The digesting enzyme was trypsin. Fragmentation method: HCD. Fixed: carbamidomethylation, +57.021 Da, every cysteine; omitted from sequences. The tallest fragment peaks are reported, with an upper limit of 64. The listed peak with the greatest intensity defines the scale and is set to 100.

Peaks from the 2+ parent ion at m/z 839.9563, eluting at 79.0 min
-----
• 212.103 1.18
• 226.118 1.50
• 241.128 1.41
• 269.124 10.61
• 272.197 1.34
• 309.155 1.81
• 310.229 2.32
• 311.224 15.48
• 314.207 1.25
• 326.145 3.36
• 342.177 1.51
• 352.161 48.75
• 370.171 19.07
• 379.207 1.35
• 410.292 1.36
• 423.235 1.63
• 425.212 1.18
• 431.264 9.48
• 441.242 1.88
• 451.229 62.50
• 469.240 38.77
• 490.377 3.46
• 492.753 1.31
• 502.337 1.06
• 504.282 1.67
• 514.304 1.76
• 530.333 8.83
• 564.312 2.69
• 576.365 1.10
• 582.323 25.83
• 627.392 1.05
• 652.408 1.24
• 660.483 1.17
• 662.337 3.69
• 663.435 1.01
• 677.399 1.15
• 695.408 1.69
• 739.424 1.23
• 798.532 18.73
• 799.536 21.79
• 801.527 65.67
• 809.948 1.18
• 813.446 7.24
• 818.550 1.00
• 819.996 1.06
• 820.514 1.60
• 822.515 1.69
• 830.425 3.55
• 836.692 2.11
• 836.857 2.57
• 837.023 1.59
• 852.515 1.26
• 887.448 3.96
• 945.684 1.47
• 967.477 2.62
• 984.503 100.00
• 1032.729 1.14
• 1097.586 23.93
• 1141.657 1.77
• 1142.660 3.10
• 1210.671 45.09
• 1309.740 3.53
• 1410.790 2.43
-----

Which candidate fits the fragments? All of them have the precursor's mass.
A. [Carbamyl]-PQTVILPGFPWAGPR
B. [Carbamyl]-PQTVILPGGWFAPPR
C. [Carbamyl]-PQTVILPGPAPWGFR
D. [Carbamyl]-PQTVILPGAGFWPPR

C, sequence [Carbamyl]-PQTVILPGPAPWGFR. Counting the matched b and y ions gives 13 for A, 13 for B, 15 for C and 13 for D.

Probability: 0.99
Peak annotations: y3 379.207; y5 662.337; y7 830.425; y8 887.448; y9 984.503; y9++ 492.753; y10 1097.586; y11 1210.671; y12 1309.740; y13 1410.790; b2 269.124; b3 370.171; b4 469.240; b5 582.323; b6 695.408; y9-NH3 967.477; b3-H2O 352.161; b4-H2O 451.229; b5-H2O 564.312; b6-H2O 677.399; a2 241.128; a3 342.177; a4 441.242; GPA internal 226.118; TVI internal 314.207